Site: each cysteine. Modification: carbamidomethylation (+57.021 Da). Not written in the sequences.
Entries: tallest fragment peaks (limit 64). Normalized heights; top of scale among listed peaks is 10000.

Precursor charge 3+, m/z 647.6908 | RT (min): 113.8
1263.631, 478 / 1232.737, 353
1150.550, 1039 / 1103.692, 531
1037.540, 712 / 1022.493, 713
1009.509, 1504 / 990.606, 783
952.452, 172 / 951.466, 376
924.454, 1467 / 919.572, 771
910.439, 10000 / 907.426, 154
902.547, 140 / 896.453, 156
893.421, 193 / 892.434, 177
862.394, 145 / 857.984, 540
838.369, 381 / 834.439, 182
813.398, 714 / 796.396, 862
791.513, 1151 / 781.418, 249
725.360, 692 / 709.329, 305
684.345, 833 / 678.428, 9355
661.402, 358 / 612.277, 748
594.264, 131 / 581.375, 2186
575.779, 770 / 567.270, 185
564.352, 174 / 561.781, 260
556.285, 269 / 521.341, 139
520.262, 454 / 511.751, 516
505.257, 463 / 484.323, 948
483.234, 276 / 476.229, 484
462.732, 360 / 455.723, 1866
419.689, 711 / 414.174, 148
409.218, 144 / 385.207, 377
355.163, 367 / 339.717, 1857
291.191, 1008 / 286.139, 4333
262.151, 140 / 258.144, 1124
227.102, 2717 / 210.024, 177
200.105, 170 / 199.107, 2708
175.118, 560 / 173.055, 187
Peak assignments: [(175.118, "y1 +R"), (484.323, "y4 +PVL"), (581.375, "y5 +P"), (291.191, "y5²⁺"), (678.428, "y6 +P"), (339.717, "y6²⁺"), (791.513, "y7 +L"), (919.572, "y8 +Q"), (990.606, "y9 +A"), (1103.692, "y10 +L"), (1232.737, "y11 +E"), (857.984, "y15²⁺"), (227.102, "b2 +PE"), (709.329, "b6"), (838.369, "b7 +E"), (419.689, "b7²⁺"), (476.229, "b8²⁺ +L"), (1022.493, "b9 +A"), (511.751, "b9²⁺"), (1150.550, "b10 +Q"), (575.779, "b10²⁺"), (1263.631, "b11 +L"), (564.352, "y5-NH3"), (661.402, "y6-NH3"), (902.547, "y8-NH3"), (567.270, "b10-NH3²⁺"), (199.107, "a2"), (414.174, "internal-FHE"), (483.234, "internal-PTFH"), (612.277, "internal-PTFHE"), (725.360, "internal-PTFHEL")]
Possible peptides:
1) PEPTFHELAQLPPPVLR (near certain)
Modifications: none
Explained intensity: 54%
Bonds covered: 10 of 16
Protein's organism: Pseudomonas aeruginosa
Order not fixed by the main ion series: P1-E2, P3-H6, P14-L16
Probable co-eluting peptide: DGIVPEQFFSR/2 at m/z 647.83, with b2 173.055, y2 262.151, b3 286.139, b4 385.207, y3 409.218, y4 556.285, y5 684.345, y7 910.439, y8 1009.509

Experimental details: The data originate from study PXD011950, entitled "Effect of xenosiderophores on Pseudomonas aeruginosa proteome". Organism(s): Pseudomonas aeruginosa PAO1. Proteolysis was carried out with trypsin. Note that the instrument was Q Exactive.